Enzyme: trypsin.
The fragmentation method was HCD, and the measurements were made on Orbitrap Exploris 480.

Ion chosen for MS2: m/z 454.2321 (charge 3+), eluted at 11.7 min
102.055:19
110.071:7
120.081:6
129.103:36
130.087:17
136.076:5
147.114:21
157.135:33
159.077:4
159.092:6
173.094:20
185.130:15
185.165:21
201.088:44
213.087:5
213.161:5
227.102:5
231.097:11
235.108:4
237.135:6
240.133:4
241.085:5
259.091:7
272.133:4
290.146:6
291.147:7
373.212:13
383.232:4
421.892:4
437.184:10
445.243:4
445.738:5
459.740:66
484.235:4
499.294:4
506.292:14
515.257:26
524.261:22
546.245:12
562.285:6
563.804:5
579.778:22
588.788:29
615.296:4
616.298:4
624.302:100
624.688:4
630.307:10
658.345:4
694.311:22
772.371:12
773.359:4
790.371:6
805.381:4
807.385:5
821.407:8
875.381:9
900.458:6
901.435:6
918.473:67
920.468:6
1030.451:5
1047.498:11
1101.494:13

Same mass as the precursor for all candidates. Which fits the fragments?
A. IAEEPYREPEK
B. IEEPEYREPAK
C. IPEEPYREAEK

Select A (IAEEPYREPEK).

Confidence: high, 99%
Ion assignments: 624.30 [y10^2] | 918.47 [y7] | 459.74 [y7^2] | 201.09 [internal-AE] | 129.10 [y1-18] | 157.14 [a2] | 588.79 [y9^2] | 515.26 [y8-18^2] | 579.78 [y9-18^2] | 524.26 [y8^2] | 147.11 [y1] | 173.09 [internal-AE-28] | 102.06 [imm. E] | 130.09 [y1-17] | 185.13 [b2] | 373.21 [y3] | 772.37 [internal-PYREPE] | 1047.50 [y8] | 231.10 [internal-EE-28] | 821.41 [y6] | 259.09 [internal-EE] | 901.44 [y7-17] | 900.46 [y7-18] | 241.09 [internal-EE-18] | 227.10 [internal-EP] | 136.08 [imm. Y] | 658.35 [y5] | 484.24 [y4-18] | 615.30 [y10-18^2]